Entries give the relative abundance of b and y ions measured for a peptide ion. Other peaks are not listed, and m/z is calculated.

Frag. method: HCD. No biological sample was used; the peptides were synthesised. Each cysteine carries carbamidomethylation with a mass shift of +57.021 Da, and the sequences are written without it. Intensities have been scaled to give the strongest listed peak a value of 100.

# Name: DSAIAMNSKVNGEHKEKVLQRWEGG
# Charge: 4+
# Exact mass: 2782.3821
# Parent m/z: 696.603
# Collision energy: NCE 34
| M/Z | Abund (%) | Annotation |
| :--- | :--- | :--- |
| 133.061 | 6 | y2 |
| 203.066 | 69 | b2 |
| 262.103 | 3 | y3 |
| 274.103 | 79 | b3 |
| 387.187 | 21 | b4 |
| 448.183 | 3 | y4 |
| 458.225 | 9 | b5 |
| 489.600 | 3 | y12^3 |
| 509.255 | 4 | b10^2 |
| 536.799 | 9 | y9^2 |
| 566.277 | 7 | b11^2 |
| 601.320 | 5 | y10^2 |
| 604.284 | 14 | y5 |
| 665.357 | 33 | y17^3 |
| 665.367 | 33 | y11^2 |
| 694.368 | 16 | y18^3 |
| 727.376 | 16 | b20^3 |
| 732.382 | 48 | y19^3 |
| 733.897 | 29 | y12^2 |
| 776.062 | 44 | y20^3 |
| 798.418 | 4 | y13^2 |
| 799.741 | 100 | y21^3 |
| 826.929 | 14 | y14^2 |
| 837.436 | 24 | y22^3 |
| 845.426 | 39 | y7 |
| 883.950 | 41 | y15^2 |
| 884.450 | 39 | b23^3 |
| 933.484 | 45 | y16^2 |
| 944.495 | 27 | y8 |
| 997.532 | 22 | y17^2 |
| 1041.048 | 25 | y18^2 |
| 1072.590 | 19 | y9 |
| 1090.560 | 6 | b20^2 |
| 1098.069 | 26 | y19^2 |
| 1163.590 | 7 | y20^2 |
| 1199.108 | 8 | y21^2 |
| 1201.632 | 22 | y10 |
| 1329.727 | 2 | y11 |

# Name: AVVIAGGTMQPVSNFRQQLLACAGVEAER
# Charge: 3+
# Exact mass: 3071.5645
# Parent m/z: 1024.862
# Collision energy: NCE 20
| M/Z | Abund (%) | Annotation |
| :--- | :--- | :--- |
| 171.113 | 1 | b2 |
| 175.119 | 1 | y1 |
| 270.181 | 5 | b3 |
| 383.265 | 3 | b4 |
| 446.203 | 1 | y8^2 |
| 454.302 | 3 | b5 |
| 511.324 | 1 | b6 |
| 568.345 | 1 | b7 |
| 660.331 | 1 | y6 |
| 669.393 | 1 | b8 |
| 731.368 | 1 | y7 |
| 800.433 | 1 | b9 |
| 800.915 | 1 | y14^2 |
| 874.449 | 1 | y15^2 |
| 891.399 | 1 | y8 |
| 928.492 | 1 | b10 |
| 931.471 | 1 | y16^2 |
| 974.987 | 1 | y17^2 |
| 1025.545 | 100 | b11 |
| 1073.047 | 3 | y19^2 |
| 1075.520 | 1 | y10 |
| 1137.076 | 2 | y20^2 |
| 1188.604 | 1 | y11 |
| 1202.597 | 1 | y21^2 |
| 1253.120 | 1 | y22^2 |
| 1281.631 | 1 | y23^2 |
| 1310.142 | 3 | y24^2 |
| 1345.661 | 2 | y25^2 |
| 1385.212 | 1 | b27^2 |
| 1444.721 | 1 | y13 |

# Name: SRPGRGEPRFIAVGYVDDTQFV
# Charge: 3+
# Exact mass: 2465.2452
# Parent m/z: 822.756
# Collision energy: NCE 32
| M/Z | Abund (%) | Annotation |
| :--- | :--- | :--- |
| 118.086 | 12 | y1 |
| 244.140 | 13 | b2 |
| 265.155 | 95 | y2 |
| 370.694 | 76 | b7^2 |
| 662.865 | 10 | b12^2 |
| 712.399 | 19 | b13^2 |
| 740.380 | 14 | b7 |
| 822.442 | 100 | b15^2 |
| 863.944 | 19 | y15^2 |
| 871.976 | 21 | b16^2 |
| 929.490 | 94 | b17^2 |
| 987.003 | 52 | b18^2 |
| 1037.527 | 16 | b19^2 |
| 1101.556 | 91 | b20^2 |
| 1112.063 | 12 | y20^2 |

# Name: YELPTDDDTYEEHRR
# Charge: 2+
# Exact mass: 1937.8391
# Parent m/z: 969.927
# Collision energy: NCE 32
| M/Z | Abund (%) | Annotation |
| :--- | :--- | :--- |
| 175.119 | 43 | y1 |
| 293.113 | 73 | b2 |
| 468.279 | 19 | y3 |
| 495.741 | 44 | y7^2 |
| 553.255 | 80 | y8^2 |
| 597.322 | 13 | y4 |
| 610.768 | 100 | y9^2 |
| 767.332 | 84 | y12^2 |
| 823.874 | 94 | y13^2 |
| 990.475 | 40 | y7 |
| 1105.502 | 24 | y8 |

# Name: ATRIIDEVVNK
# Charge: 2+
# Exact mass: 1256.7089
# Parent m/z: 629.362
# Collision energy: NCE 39
| M/Z | Abund (%) | Annotation |
| :--- | :--- | :--- |
| 147.113 | 19 | y1 |
| 173.092 | 2 | b2 |
| 261.156 | 29 | y2 |
| 329.193 | 7 | b3 |
| 335.698 | 1 | b6^2 |
| 360.224 | 6 | y3 |
| 400.219 | 1 | b7^2 |
| 442.277 | 4 | b4 |
| 459.293 | 1 | y4 |
| 555.361 | 5 | b5 |
| 588.335 | 1 | y5 |
| 670.388 | 61 | b6 |
| 799.431 | 100 | b7 |
| 898.499 | 42 | b8 |
| 997.568 | 11 | b9 |
| 1111.611 | 5 | b10 |

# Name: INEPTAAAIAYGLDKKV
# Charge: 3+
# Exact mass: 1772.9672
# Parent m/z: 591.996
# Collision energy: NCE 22
| M/Z | Abund (%) | Annotation |
| :--- | :--- | :--- |
| 118.086 | 1 | y1 |
| 228.134 | 35 | b2 |
| 246.181 | 2 | y2 |
| 330.208 | 1 | y6^2 |
| 357.177 | 27 | b3 |
| 374.276 | 4 | y3 |
| 411.740 | 1 | y7^2 |
| 447.258 | 1 | y8^2 |
| 489.303 | 1 | y4 |
| 503.800 | 1 | y9^2 |
| 539.319 | 2 | y10^2 |
| 574.837 | 4 | y11^2 |
| 602.387 | 1 | y5 |
| 610.356 | 2 | y12^2 |
| 659.409 | 2 | y6 |
| 660.880 | 10 | y13^2 |
| 697.352 | 1 | b7 |
| 709.406 | 100 | y14^2 |
| 768.389 | 2 | b8 |
| 773.927 | 56 | y15^2 |
| 828.951 | 1 | b16^2 |
| 830.949 | 39 | y16^2 |
| 881.473 | 1 | b9 |
| 893.509 | 2 | y8 |
| 952.510 | 1 | b10 |
| 1006.593 | 1 | y9 |
| 1077.630 | 1 | y10 |
| 1148.667 | 1 | y11 |

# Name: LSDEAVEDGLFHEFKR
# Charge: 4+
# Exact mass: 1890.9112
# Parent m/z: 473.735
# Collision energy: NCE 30
| M/Z | Abund (%) | Annotation |
| :--- | :--- | :--- |
| 175.119 | 31 | y1 |
| 201.123 | 18 | b2 |
| 303.214 | 7 | y2 |
| 316.150 | 7 | b3 |
| 345.191 | 5 | y8^3 |
| 358.696 | 36 | y5^2 |
| 383.533 | 4 | y9^3 |
| 432.230 | 51 | y6^2 |
| 445.193 | 20 | b4 |
| 450.282 | 14 | y3 |
| 488.772 | 12 | y7^2 |
| 516.230 | 54 | b5 |
| 517.283 | 70 | y8^2 |
| 574.796 | 100 | y9^2 |
| 579.325 | 26 | y4 |
| 615.298 | 10 | b6 |
| 639.317 | 99 | y10^2 |
| 688.852 | 26 | y11^2 |
| 716.384 | 35 | y5 |
| 724.370 | 11 | y12^2 |
| 788.891 | 5 | y13^2 |
| 846.405 | 4 | y14^2 |
| 863.452 | 25 | y6 |